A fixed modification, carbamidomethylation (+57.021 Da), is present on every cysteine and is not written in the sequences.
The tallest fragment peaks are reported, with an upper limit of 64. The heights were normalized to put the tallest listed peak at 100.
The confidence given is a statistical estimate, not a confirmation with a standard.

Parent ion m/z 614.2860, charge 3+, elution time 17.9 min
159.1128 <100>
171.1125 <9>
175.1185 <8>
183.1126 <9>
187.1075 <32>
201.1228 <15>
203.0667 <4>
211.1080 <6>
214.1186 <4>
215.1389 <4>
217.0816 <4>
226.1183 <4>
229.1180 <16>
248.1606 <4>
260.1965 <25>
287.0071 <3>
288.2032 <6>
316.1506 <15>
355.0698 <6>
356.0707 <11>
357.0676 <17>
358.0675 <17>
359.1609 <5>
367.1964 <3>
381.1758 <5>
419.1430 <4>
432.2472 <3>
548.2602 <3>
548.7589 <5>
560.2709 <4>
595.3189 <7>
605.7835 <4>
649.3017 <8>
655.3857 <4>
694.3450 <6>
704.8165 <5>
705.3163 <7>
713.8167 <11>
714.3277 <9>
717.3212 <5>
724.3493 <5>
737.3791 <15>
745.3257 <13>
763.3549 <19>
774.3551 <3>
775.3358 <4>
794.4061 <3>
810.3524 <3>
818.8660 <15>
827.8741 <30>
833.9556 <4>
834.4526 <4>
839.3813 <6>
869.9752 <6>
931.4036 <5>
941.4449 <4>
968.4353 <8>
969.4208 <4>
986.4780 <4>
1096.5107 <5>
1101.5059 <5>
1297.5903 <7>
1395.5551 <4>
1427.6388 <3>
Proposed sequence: SVEVESNKEDEYGDLK (confident, 99%)
Calculated monoisotopic mass: 1839.8374 Da
Mass error: -0.7 ppm
Share of listed intensity explained: 62%
Bond coverage: 12 of 15
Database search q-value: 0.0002
Precursor neutral mass: 1839.836 Da
Identified fragments:
ion	m/z
y2	260.1965
y4	432.2472
y5	595.3189
y6	724.3493
y7	839.3813
y8	968.4353
y9	1096.5107
y9^2+	548.7589
y10^2+	605.7835
y11	1297.5903
y11^2+	649.3017
y12^2+	713.8167
y13^2+	763.3549
y14^2+	827.8741
b2	187.1075
b3	316.1506
b7	745.3257
b12^2+	705.3163
y12-H2O^2+	704.8165
y14-H2O^2+	818.8660
a2	159.1128
internal VE-CO	201.1228
internal VE-H2O	211.1080
internal ES	217.0816
internal VE	229.1180

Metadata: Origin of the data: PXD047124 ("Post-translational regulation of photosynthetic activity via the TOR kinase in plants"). Sample: Nicotiana benthamiana. Conditions of this sample: material: leaf; treatment: biotin labelling; time: 2 h; extract: streptavidin enrichment of biotinylated proteins. Protein cleavage by trypsin. Mass spectrometer Q Exactive, fragmentation HCD.